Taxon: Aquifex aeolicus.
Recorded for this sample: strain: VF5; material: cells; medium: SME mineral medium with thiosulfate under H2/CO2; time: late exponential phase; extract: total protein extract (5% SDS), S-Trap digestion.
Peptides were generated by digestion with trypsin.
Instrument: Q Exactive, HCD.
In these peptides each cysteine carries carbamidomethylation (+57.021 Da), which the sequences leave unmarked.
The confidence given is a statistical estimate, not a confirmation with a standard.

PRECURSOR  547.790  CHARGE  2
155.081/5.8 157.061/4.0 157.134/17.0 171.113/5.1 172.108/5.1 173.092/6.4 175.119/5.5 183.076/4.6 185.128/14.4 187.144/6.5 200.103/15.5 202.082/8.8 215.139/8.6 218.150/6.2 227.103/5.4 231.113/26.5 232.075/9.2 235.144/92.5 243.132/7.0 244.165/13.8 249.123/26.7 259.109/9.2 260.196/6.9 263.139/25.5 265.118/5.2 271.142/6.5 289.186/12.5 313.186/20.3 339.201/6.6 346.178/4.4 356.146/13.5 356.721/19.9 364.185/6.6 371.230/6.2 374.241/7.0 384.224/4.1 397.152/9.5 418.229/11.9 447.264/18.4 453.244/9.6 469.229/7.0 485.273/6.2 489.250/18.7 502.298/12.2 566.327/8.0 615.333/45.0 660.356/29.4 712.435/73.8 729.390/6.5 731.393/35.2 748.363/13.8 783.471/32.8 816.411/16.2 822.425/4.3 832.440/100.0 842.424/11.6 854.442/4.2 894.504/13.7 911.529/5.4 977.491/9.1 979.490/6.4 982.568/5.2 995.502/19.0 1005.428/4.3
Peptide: VYTALEEAAK 99%
Calculated monoisotopic mass: 1093.5655 Da | Matched intensity: 38% | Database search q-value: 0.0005 | Observed mass: 1093.565 Da | Order not shown by the fragments: L5-E6, A9-K10
Peak annotations: y2 (218.150), a2 (235.144), b2 (263.139), y3 (289.186), b3-H2O (346.178), b3 (364.185), y4 (418.229), y9-H2O^2 (489.250), y6 (660.356), y7 (731.393), y8 (832.440), y9-H2O (977.491), y9 (995.502)